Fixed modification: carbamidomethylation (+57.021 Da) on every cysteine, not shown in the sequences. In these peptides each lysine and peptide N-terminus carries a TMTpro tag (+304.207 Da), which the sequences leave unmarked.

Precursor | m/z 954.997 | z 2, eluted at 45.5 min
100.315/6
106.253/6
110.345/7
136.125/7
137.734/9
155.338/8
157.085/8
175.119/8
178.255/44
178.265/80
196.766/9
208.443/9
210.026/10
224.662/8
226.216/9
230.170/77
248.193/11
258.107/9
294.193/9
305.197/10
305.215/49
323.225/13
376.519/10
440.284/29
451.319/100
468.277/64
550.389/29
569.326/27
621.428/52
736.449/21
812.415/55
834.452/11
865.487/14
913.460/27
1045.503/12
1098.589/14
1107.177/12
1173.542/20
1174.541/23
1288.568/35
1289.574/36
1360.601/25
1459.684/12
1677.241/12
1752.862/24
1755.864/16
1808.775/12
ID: YTQDTMEDAVK [firm]
Modifications: only the fixed ones
Theoretical neutral mass: 1907.9796 Da
Intensity explained: 52%
Cleavages seen: 8 of 10
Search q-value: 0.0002
Protein's organism: Mus musculus
Measured neutral mass: 1907.979 Da
Fragment matches:
100.315/6 (unassigned)
106.253/6 (unassigned)
110.345/7 (unassigned)
136.125/7 (unassigned)
137.734/9 (unassigned)
155.338/8 (unassigned)
157.085/8 (unassigned)
175.119/8 (unassigned)
178.255/44 (unassigned)
178.265/80 (unassigned)
196.766/9 (unassigned)
208.443/9 (unassigned)
210.026/10 (unassigned)
224.662/8 (unassigned)
226.216/9 (unassigned)
230.170/77 (unassigned)
248.193/11 (unassigned)
258.107/9 (unassigned)
294.193/9 (unassigned)
305.197/10 (unassigned)
305.215/49 (intact tag)
323.225/13 (unassigned)
376.519/10 (unassigned)
440.284/29 (a1)
451.319/100 (y1)
468.277/64 (b1)
550.389/29 (y2)
569.326/27 (b2)
621.428/52 (y3)
736.449/21 (y4)
812.415/55 (b4)
834.452/11 (unassigned)
865.487/14 (unassigned)
913.460/27 (b5)
1045.503/12 (unassigned)
1098.589/14 (unassigned)
1107.177/12 (unassigned)
1173.542/20 (b7)
1174.541/23 (b7 iso1)
1288.568/35 (b8)
1289.574/36 (b8 iso1)
1360.601/25 (unassigned)
1459.684/12 (unassigned)
1677.241/12 (unassigned)
1752.862/24 (unassigned)
1755.864/16 (unassigned)
1808.775/12 (unassigned)

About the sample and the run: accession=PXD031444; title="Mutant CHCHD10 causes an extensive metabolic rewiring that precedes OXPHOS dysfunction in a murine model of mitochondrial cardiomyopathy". The sample was taken from Mus musculus. Digestion: trypsin. Acquisition: HCD on Orbitrap Fusion Lumos.